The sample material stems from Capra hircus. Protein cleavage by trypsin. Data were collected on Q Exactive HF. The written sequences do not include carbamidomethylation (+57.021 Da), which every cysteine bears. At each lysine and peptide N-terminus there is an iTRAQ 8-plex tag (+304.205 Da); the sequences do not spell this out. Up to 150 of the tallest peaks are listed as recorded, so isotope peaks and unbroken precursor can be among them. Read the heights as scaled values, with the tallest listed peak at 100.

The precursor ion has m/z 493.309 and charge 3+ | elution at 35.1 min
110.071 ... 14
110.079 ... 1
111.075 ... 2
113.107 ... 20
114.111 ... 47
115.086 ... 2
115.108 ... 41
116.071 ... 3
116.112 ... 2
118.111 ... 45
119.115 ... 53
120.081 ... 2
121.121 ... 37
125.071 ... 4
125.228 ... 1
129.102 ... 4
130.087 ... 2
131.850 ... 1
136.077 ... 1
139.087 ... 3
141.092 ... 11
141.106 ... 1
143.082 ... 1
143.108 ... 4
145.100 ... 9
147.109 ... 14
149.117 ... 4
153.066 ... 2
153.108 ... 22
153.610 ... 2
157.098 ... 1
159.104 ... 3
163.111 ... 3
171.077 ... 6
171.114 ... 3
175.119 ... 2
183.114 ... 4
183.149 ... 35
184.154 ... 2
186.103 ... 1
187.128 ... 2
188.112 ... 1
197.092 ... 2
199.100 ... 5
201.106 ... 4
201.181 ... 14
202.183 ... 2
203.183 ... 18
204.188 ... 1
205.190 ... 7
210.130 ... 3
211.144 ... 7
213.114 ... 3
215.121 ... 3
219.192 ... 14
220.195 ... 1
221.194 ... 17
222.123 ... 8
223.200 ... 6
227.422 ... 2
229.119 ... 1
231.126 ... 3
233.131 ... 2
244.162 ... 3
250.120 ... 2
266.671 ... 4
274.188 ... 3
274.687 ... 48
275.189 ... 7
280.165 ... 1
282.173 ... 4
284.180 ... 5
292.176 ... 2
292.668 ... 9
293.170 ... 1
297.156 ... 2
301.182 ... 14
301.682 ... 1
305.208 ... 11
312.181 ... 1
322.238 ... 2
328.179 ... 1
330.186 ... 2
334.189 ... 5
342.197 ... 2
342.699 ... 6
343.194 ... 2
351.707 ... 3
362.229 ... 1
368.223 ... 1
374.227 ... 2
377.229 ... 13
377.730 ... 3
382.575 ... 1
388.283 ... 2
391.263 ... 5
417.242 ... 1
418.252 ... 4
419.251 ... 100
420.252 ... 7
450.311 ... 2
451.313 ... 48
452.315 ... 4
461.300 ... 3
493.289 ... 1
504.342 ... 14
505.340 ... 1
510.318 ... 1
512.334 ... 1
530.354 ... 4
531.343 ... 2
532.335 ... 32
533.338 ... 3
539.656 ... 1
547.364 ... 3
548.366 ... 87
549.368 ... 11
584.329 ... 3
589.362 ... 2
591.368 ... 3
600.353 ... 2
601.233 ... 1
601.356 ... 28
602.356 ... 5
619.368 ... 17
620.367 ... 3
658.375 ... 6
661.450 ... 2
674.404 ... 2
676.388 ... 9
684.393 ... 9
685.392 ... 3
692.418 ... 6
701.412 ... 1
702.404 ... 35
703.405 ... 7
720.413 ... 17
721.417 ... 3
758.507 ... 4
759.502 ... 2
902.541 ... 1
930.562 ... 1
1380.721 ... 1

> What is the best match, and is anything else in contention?
NLSTPLPK [confident]

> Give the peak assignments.
113.107 reporter ion | 114.111 reporter ion | 115.108 reporter ion | 116.112 reporter ion | 118.111 reporter ion | 119.115 reporter ion | 121.121 reporter ion | 183.149 PL-CO internal | 184.154 PL-CO internal M+1 | 211.144 PL internal | 274.687 y2++ | 275.189 y2++ M+1 | 305.208 whole tag | 419.251 b1 | 420.252 b1 M+1 | 451.313 y1 | 452.315 y1 M+1 | 504.342 a2 | 530.354 y2-H2O | 531.343 y2-NH3 | 532.335 b2 | 533.338 b2 M+1 | 548.366 y2 | 549.368 y2 M+1 | 591.368 a3 | 601.356 b3-H2O | 602.356 b3-H2O M+1 | 619.368 b3 | 620.367 b3 M+1 | 661.450 y3 | 692.418 a4 | 702.404 b4-H2O | 703.405 b4-H2O M+1 | 720.413 b4 | 721.417 b4 M+1 | 758.507 y4

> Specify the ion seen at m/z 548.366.
The ion at m/z 548.366 is y2, corresponding to the last 2 residues (PK), charge 1+.